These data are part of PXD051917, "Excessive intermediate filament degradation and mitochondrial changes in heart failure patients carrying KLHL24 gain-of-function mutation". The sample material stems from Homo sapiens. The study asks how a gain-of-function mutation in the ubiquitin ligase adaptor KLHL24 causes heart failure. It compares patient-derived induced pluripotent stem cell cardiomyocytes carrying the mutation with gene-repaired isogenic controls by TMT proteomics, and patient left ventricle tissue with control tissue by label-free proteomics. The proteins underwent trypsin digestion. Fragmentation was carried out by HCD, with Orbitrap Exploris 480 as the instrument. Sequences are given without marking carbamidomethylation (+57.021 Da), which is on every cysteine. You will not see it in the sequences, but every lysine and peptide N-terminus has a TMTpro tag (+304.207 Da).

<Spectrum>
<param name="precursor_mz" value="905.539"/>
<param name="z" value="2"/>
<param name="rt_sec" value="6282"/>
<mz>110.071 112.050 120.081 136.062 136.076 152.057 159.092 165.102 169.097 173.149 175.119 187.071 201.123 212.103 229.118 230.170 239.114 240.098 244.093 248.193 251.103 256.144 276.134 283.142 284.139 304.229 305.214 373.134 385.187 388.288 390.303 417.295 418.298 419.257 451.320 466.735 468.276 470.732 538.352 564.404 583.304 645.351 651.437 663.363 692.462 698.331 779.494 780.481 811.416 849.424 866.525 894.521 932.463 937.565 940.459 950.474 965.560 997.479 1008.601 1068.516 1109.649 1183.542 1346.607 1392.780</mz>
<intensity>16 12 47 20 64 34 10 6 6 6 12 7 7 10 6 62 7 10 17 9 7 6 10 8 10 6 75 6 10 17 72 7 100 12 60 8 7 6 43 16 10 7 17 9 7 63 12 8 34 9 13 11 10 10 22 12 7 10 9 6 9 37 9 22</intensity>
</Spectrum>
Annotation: y1 (451.320), y2 (564.404), y3 (692.462), y4 (779.494), y5 (866.525), y6 (937.565), y7 (1008.601), y8 (1109.649), y10 (1392.780), b1 (418.298), a1 (390.303), internal PWT (385.187), W immonium (159.092), whole tag (305.214)
Call: IPWTAASSQLK
Match confidence: high
PTMs: only the fixed ones
Share of listed intensity explained: 35%
Cleavages seen: 9 of 10
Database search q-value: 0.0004
Organism: Homo sapiens
Residues whose order the peaks leave open: P2-W3